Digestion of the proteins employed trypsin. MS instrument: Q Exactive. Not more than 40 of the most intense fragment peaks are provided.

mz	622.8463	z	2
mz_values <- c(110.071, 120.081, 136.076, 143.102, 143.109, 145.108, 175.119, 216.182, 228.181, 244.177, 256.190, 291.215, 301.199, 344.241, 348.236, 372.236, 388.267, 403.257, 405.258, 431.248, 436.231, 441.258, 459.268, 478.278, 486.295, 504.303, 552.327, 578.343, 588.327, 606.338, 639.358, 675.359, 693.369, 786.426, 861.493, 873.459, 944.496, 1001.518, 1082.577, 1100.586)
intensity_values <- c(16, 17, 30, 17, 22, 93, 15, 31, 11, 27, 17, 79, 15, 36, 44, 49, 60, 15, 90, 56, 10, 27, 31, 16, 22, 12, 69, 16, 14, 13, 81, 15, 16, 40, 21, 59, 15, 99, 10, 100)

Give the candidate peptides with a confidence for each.
[+144.1021]-VGASFSFGGK[+144.1021]
Confidence: 99%

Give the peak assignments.
120.08 imm. F; 145.11 intact tag; 216.18 a1; 244.18 b1; 291.22 y1; 301.20 b2; 344.24 a3; 348.24 y2; 372.24 b3; 405.26 y3; 441.26 b4-18; 459.27 b4; 552.33 y4; 578.34 a5; 588.33 b5-18; 606.34 b5; 639.36 y5; 675.36 b6-18; 693.37 b6; 786.43 y6; 873.46 y7; 944.50 y8; 1001.52 y9

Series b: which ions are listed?
b1, b2, b3, b4, b5 and b6.

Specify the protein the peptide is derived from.
Protein transport protein Sec31A (Sec31a, Q3UPL0), residues 394 to 403.